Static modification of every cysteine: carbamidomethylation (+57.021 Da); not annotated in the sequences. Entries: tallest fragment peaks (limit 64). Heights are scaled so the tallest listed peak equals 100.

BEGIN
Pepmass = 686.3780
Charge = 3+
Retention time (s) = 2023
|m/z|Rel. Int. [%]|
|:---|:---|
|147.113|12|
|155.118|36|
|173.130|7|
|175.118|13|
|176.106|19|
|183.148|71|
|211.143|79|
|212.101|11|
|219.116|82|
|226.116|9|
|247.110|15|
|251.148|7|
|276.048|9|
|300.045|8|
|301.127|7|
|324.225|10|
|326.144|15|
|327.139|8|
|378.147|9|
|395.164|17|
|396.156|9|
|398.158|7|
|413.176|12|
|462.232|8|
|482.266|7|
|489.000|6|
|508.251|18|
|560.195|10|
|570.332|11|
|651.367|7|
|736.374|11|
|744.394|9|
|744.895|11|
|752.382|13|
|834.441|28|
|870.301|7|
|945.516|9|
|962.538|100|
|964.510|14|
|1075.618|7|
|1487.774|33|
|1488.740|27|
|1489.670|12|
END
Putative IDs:
1) M[Oxidation]VPIIPGGNSIPLTFSNRK - 90%
Elemental formula: C92H153N25O26S; Theoretical neutral mass: 2056.1139 Da; Precursor error: -0.9 ppm; Share of listed intensity explained: 44%; Bonds covered: 6 of 18; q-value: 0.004
Annotated peaks:
147.113	y1
651.367	y5
962.538	y8
1075.618	y9
1487.774	y14
744.394	y14++
247.110	b2
570.332	b5
945.516	y8-NH3
964.510	b10-H2O
219.116	a2
212.101	internal-PGG
324.225	internal-PII
326.144	internal-PGGN
413.176	internal-PGGNS
744.895	y14++ isotope

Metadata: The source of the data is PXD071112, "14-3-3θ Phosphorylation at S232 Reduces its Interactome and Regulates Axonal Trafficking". Sample species: Mus musculus. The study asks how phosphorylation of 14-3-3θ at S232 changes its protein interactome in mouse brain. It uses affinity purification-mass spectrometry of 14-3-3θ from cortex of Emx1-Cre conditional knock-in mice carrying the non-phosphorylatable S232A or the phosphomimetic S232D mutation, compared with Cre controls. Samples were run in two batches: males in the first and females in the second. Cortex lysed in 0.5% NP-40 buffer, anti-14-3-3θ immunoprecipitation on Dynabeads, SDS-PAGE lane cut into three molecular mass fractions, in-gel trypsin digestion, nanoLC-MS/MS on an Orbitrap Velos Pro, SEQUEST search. Recorded for this sample: material: cerebral cortex; genotype: 14-3-3θ S232A knock-in; sex: male; time: 3 months of age; extract: anti-14-3-3θ immunoprecipitation. Digest: trypsin. Mass spectrometer LTQ Orbitrap Velos, fragmentation HCD.